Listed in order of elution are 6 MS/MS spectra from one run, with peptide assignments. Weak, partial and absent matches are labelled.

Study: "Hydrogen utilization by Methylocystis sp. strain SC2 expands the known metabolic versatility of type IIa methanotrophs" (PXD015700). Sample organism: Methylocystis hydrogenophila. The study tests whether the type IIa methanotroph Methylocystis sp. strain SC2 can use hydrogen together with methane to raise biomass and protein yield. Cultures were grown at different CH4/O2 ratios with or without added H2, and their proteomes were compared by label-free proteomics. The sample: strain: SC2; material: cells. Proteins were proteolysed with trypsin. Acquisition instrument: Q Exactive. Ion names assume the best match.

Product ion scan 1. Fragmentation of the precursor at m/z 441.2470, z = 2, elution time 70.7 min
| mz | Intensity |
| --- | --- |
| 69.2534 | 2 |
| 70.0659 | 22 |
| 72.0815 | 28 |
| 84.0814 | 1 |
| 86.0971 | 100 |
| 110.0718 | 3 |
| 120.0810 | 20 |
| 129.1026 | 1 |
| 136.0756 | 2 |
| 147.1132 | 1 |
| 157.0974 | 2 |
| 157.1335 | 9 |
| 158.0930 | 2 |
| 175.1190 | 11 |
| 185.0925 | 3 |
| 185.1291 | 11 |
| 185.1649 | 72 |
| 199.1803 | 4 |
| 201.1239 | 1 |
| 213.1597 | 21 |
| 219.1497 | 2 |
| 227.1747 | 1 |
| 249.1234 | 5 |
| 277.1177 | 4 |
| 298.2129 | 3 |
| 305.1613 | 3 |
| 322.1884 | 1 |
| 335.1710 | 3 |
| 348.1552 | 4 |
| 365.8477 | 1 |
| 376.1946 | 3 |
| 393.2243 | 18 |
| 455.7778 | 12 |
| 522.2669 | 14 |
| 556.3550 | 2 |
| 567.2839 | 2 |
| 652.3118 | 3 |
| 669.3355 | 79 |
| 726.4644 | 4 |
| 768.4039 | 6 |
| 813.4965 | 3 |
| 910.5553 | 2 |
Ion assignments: no assignments
Peptide call: no reliable match

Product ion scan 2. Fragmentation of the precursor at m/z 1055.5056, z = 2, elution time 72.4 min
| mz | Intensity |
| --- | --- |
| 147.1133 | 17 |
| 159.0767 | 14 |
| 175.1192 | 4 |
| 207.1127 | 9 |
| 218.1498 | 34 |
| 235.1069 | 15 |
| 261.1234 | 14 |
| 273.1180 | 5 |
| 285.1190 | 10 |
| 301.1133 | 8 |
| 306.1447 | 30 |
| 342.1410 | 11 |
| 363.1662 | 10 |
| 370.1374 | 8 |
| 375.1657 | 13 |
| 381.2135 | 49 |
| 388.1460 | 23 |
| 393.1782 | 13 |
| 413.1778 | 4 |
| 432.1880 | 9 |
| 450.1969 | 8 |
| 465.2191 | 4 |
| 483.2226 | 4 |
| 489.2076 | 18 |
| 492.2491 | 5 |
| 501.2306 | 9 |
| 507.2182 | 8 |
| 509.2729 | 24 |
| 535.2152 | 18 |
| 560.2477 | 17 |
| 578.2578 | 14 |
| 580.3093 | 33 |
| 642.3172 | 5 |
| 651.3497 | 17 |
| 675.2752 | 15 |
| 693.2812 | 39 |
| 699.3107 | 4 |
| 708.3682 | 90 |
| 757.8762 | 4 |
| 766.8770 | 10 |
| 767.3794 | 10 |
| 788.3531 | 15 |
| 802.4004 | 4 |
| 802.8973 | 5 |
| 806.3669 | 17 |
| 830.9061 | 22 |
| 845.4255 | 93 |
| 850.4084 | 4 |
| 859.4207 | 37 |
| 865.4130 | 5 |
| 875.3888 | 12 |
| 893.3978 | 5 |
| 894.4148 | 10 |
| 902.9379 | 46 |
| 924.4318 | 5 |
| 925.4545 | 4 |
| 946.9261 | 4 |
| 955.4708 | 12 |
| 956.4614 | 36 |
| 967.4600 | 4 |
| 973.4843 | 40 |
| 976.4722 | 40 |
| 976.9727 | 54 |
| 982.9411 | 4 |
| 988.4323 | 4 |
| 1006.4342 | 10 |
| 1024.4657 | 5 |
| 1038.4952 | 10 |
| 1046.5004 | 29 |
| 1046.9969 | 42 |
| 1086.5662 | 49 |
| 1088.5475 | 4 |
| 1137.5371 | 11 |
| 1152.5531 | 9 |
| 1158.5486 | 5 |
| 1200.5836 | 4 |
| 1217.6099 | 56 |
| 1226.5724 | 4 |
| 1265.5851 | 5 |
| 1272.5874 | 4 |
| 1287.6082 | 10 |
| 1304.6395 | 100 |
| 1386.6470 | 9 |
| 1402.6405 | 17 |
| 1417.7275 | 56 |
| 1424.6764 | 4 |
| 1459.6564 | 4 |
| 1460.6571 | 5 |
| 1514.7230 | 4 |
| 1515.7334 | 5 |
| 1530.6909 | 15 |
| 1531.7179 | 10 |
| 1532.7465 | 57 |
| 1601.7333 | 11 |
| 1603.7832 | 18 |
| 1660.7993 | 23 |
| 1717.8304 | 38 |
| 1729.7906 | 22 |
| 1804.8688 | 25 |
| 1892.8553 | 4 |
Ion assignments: no assignments
Peptide call: unidentified

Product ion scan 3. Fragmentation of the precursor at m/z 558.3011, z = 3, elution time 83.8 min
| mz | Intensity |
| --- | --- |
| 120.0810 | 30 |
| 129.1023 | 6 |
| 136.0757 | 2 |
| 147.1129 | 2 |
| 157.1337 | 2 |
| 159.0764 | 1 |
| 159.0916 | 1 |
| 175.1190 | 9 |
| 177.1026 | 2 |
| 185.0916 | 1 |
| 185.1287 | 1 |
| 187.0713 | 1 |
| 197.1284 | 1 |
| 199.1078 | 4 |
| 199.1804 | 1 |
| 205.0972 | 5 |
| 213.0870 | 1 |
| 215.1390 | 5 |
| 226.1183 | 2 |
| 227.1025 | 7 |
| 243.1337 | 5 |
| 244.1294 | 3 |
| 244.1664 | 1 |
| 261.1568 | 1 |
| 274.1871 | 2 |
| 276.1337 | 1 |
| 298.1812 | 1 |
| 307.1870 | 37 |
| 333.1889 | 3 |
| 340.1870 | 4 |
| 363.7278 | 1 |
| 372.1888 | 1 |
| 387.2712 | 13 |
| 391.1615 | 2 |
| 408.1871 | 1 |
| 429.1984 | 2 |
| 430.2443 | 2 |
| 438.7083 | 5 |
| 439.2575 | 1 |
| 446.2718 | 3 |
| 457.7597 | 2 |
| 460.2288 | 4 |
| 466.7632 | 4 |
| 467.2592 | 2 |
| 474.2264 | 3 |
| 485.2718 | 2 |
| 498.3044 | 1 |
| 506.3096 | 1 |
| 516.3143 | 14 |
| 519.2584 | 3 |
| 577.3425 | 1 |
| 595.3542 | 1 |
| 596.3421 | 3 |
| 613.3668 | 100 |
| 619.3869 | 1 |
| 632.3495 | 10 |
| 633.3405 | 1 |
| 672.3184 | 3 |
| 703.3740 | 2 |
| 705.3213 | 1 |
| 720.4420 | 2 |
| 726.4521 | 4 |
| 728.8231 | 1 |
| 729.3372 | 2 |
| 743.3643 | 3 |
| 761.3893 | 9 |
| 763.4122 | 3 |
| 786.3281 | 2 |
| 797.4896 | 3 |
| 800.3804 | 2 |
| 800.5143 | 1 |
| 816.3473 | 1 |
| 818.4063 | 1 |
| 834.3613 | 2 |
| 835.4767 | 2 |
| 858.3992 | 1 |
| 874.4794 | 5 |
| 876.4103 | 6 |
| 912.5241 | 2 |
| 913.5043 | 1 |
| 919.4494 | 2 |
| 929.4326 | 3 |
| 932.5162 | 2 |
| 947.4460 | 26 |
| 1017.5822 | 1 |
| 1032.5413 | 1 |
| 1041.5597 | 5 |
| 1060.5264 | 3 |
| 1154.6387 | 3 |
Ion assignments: no assignments
Peptide call: not identified

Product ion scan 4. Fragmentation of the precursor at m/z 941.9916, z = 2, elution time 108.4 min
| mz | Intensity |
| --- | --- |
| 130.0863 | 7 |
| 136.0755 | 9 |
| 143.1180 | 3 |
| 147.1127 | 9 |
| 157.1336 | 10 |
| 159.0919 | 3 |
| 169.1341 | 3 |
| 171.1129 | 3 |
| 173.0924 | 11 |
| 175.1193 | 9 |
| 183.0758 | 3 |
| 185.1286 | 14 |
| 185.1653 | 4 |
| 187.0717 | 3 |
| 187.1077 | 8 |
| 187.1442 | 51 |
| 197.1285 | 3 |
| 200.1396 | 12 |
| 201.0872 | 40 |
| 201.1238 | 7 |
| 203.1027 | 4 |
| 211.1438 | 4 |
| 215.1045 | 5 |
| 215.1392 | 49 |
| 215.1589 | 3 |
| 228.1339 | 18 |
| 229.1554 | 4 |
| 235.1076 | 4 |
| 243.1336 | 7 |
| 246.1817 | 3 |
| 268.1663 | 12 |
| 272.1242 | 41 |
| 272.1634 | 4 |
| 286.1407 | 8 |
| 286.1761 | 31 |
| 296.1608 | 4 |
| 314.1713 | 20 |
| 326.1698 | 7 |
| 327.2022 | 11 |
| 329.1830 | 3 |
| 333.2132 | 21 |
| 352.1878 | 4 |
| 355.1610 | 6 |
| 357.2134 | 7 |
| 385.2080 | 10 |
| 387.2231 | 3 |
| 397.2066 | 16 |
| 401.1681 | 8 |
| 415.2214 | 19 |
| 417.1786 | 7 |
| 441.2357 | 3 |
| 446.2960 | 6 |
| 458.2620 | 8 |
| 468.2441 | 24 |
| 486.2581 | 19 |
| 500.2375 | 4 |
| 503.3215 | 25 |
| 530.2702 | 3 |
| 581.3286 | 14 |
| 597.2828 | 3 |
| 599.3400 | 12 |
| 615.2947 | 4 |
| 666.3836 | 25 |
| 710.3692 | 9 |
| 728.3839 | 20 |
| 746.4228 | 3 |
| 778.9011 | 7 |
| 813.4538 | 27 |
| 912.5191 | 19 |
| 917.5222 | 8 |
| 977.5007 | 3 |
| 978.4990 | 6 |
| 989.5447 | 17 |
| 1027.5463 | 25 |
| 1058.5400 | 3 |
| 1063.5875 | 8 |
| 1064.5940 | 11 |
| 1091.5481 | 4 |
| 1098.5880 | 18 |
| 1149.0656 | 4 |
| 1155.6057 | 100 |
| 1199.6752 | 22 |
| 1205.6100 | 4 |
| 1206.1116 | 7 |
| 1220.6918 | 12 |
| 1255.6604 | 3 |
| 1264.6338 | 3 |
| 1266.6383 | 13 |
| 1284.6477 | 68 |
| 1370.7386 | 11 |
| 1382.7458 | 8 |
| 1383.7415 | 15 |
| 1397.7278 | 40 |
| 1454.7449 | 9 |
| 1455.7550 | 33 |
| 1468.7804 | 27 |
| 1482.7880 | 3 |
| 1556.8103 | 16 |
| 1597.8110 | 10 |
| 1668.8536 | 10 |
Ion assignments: no assignments
Peptide call: no peptide assigned

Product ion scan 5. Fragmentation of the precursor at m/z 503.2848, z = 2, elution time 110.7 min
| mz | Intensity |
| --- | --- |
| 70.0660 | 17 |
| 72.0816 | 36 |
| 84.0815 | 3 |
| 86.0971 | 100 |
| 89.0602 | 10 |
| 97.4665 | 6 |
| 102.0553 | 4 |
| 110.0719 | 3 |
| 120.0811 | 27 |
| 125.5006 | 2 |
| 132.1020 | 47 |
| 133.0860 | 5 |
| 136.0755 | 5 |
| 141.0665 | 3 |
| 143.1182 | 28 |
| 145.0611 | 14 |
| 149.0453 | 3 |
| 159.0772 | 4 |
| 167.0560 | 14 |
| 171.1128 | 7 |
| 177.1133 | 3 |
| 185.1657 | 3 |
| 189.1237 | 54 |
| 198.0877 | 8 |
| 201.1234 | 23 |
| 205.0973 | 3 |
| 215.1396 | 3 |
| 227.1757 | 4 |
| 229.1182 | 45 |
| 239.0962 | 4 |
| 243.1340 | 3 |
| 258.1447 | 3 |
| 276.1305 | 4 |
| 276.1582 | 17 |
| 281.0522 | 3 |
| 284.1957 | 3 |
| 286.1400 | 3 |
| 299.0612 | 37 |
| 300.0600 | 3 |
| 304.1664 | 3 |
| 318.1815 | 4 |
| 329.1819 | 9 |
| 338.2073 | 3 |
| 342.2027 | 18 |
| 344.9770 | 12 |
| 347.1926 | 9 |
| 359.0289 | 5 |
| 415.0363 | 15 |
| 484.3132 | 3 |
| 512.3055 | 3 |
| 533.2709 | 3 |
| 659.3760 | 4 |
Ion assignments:
86.10 → Imm-L/I
189.12 → y2
132.10 → y1
229.12 → b2
72.08 → Imm-V
120.08 → Imm-F
201.12 → a2
342.20 → b3
276.16 → y3
145.06 → int SG
329.18 → y4-18
347.19 → y4
171.11 → y2-18
159.08 → int AS
102.06 → Imm-E
318.18 → int LGF
659.38 → b6
227.18 → int LL
205.10 → int GF
533.27 → y6-18
141.07 → int AS-18
512.31 → b5
484.31 → a5
243.13 → int EL
215.14 → int EL-28
284.20 → int LLG
258.14 → y3-18
Peptide call: VELLGFASGL
Assignment confidence: probable
Runners-up: none close
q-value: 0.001

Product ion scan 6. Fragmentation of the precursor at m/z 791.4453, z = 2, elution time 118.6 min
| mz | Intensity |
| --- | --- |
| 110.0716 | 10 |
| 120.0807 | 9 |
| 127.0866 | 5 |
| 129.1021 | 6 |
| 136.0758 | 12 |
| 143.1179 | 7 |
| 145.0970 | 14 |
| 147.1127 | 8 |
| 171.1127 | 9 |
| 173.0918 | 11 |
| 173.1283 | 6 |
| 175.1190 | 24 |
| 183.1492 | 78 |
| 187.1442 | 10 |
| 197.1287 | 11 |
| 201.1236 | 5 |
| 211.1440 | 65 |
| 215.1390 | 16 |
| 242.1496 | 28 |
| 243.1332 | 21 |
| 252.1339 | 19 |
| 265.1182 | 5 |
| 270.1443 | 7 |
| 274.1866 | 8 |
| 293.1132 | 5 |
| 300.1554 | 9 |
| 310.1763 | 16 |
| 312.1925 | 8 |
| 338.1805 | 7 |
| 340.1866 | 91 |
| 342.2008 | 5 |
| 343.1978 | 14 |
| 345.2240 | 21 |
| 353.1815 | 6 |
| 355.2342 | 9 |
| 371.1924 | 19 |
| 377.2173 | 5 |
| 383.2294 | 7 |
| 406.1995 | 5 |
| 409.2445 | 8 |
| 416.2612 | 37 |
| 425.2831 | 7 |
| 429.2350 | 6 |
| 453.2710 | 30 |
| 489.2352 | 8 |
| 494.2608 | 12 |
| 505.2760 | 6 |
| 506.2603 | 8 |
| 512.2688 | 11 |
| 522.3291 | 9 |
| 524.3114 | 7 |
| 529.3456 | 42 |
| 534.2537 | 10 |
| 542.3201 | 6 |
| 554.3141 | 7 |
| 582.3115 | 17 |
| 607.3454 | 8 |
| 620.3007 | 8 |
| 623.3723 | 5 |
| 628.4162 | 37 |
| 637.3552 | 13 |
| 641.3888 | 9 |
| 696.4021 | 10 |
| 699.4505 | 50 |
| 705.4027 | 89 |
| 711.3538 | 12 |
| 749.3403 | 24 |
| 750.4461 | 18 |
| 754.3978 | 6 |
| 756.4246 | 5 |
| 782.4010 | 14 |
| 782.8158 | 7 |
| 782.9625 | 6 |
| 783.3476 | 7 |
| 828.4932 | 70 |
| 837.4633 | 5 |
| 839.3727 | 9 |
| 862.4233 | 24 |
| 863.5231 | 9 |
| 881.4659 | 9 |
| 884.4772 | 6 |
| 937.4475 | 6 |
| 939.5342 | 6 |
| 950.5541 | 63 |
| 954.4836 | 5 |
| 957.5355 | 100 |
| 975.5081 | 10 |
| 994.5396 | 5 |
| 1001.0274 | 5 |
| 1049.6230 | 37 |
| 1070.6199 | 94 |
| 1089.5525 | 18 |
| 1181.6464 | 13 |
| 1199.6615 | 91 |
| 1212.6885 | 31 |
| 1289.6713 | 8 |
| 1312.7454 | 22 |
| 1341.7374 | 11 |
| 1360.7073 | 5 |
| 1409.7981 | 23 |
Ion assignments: no assignments
Peptide call: no peptide assigned